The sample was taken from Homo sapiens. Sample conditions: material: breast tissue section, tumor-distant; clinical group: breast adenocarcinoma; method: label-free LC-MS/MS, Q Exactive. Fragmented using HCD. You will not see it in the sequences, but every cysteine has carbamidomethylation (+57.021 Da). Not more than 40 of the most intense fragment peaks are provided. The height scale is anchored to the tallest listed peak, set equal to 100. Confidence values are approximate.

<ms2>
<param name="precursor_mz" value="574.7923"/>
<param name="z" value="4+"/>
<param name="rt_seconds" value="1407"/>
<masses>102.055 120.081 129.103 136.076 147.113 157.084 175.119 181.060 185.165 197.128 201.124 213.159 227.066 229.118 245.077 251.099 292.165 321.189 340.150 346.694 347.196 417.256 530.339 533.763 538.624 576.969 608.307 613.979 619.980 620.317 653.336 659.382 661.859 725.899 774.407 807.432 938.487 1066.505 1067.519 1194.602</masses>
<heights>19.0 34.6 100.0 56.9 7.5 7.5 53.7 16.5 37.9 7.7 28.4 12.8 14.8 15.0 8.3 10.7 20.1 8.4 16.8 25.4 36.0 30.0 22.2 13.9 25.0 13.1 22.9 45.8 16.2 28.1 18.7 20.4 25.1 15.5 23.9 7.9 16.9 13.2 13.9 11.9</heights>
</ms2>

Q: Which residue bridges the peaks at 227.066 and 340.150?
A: The match is leucine or isoleucine (L/I): gap 113.084, residue mass 113.084.

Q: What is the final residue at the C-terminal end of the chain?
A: Arginine, written R.

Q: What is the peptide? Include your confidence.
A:
#1 (pyro)-QDLVEDYKKKYEDEINKR [99%]

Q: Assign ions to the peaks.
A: 102.055 = imm(E) | 136.076 = imm(Y) | 175.119 = y1 | 185.165 = LV-CO internal | 201.124 = DL-CO internal | 213.159 = LV internal | 227.066 = b2 | 229.118 = DL internal | 245.077 = ED internal | 292.165 = YK internal | 321.189 = y5-H2O(2+) | 340.150 = b3 | 417.256 = y3 | 530.339 = y4 | 533.763 = y8(2+) | 538.624 = y12(3+) | 576.969 = y13(3+) | 619.980 = y14(3+) | 620.317 = y14(3+) iso1 | 653.336 = y10-NH3(2+) | 659.382 = y5 | 661.859 = y10(2+) | 725.899 = y11(2+) | 774.407 = y6 | 807.432 = y12(2+) | 1066.505 = y8 | 1194.602 = y9